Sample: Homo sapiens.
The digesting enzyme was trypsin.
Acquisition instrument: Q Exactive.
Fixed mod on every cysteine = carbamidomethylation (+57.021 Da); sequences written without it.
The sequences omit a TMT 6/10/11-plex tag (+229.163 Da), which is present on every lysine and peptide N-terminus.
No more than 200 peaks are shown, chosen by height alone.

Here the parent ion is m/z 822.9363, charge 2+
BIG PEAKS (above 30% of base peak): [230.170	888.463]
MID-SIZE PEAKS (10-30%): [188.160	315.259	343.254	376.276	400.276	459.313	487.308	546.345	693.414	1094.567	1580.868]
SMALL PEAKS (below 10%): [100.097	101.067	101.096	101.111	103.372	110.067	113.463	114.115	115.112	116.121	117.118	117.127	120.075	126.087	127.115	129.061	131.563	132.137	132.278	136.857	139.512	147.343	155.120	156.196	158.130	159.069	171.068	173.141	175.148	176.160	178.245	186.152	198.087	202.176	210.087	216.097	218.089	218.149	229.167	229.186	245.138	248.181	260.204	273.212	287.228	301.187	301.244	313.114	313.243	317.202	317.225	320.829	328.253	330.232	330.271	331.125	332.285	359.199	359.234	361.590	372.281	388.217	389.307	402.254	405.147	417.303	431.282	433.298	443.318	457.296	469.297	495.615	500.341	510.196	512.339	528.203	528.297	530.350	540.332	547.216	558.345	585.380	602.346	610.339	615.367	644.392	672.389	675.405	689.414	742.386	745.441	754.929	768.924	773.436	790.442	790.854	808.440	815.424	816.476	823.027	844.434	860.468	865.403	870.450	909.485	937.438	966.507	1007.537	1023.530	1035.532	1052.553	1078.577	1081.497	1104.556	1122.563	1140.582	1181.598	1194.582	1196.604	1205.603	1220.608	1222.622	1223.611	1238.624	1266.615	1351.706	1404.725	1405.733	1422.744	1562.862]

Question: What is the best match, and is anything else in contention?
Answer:
#1 LGSAGGTDFSM[Oxidation]K (high, 99%)

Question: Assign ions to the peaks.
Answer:
mz,ion
198.087,internal-GSA-H2O
216.097,internal-GSA
230.170,tag ion
315.259,a1
331.125,internal-GGTD
343.254,b1
372.281,a2
376.276,y1
400.276,b2
459.313,a3
469.297,b3-H2O
487.308,b3
530.350,a4
540.332,b4-H2O
546.345,y3-CH4SO
558.345,b4
610.339,y3
615.367,b5
644.392,a6
672.389,b6
693.414,y4-CH4SO
745.441,a7
773.436,b7
808.440,y5-CH4SO
860.468,a8
870.450,b8-H2O
888.463,b8
909.485,y6-CH4SO
966.507,y7-CH4SO
1007.537,a9
1023.530,y8-CH4SO
1035.532,b9
1094.567,a10
1104.556,b10-H2O
1122.563,b10
1181.598,y10-CH4SO
1205.603,b11-CH4SO
1238.624,y11-CH4SO

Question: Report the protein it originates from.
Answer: Protein unc-45 homolog A (UNC45A, Q9H3U1), residues 505 to 516.

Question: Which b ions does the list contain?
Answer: b1, b2, b3, b4, b5, b6, b7, b8, b9 and b10.

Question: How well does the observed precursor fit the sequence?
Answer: The deviation from the calculated m/z of 822.9370 is -0.9 ppm.

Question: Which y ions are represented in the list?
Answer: y1 and y3.